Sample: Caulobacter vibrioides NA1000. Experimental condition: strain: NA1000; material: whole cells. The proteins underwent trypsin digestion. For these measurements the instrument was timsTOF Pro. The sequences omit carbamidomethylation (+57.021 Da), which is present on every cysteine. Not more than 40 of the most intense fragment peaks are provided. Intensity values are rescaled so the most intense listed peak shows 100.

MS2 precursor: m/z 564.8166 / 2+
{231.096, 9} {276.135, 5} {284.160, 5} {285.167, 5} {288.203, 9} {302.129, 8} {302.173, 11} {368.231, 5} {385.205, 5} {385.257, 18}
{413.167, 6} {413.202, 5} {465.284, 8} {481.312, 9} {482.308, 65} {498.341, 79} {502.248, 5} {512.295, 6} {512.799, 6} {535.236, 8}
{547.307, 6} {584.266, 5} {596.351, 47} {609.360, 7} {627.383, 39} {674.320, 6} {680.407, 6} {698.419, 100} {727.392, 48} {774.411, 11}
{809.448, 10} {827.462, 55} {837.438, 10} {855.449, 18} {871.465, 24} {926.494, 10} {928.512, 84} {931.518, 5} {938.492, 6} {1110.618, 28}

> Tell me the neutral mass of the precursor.
From (m/z − 1.00728) × 2 we get 1127.619 Da.

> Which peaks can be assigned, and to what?
mz,ion
288.203,y2 +LR
498.341,y4 +PI
627.383,y5 +E
698.419,y6 +A
827.462,y7 +E
928.512,y8 +T
302.173,b3 +SLT
502.248,b5 +EA
481.312,y4-NH3
680.407,y6-H2O
809.448,y7-H2O
512.295,y9-H2O++
284.160,b3-H2O
413.202,b4-H2O
231.096,internal TE
512.799,y9-H2O++ iso1

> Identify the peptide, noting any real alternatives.
SLTEAEPILR
Probability correct: 99%
Probable co-eluting peptide: GFAQMNPPIR [z=2] - b3 276.135, y3 385.257, y4 482.308, b5 535.236, y5 596.351, y6 727.392, y7 855.449, y8 926.494